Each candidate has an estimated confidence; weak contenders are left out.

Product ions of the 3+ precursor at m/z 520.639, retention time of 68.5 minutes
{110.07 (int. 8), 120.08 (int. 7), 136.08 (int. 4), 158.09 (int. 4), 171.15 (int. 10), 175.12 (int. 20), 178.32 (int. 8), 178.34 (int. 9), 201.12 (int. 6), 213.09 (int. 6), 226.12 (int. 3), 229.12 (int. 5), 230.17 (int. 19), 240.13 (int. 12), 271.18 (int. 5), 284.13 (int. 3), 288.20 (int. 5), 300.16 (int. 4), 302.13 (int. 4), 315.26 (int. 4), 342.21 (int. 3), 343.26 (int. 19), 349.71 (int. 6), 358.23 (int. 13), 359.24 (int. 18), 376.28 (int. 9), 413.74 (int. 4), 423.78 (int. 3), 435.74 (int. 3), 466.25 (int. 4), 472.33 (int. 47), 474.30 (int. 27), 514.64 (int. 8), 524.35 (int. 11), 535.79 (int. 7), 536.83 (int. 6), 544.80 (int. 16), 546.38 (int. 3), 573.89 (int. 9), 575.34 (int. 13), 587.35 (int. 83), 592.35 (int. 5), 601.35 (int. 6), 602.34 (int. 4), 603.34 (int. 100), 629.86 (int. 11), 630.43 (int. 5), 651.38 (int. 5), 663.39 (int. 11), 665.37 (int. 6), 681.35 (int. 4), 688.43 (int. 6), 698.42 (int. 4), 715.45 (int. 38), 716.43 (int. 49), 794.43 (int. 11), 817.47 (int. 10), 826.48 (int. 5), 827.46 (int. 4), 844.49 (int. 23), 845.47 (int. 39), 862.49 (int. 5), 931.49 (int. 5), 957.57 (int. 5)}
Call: IMELEK(tmt)DLALR
Certainty: secure
PTMs: a TMT 6/10/11-plex tag on K6; Chemical formula: C66[13C]4H123N16[15N]O20S; Explained intensity: 30%; Species: Homo sapiens; Precursor neutral mass: 1558.895 Da; Residues the ladder does not order: I1-K6
Assignments: 158.09 = y1-NH3 | 175.12 = y1 | 230.17 = whole tag | 271.18 = y2-NH3 | 288.20 = y2 | 300.16 = internal DLA | 342.21 = y3-NH3 | 359.24 = y3 | 472.33 = y4 | 514.64 = prec-H2O+++ | 535.79 = b7-H2O++ | 544.80 = b7++ | 587.35 = y5 | 601.35 = b8++ | 602.34 = internal EK(tmt)D

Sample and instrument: Species sampled: Homo sapiens. Peptides were produced with trypsin as the protease. The instrument in this experiment was Orbitrap Fusion Lumos; ions were fragmented by HCD.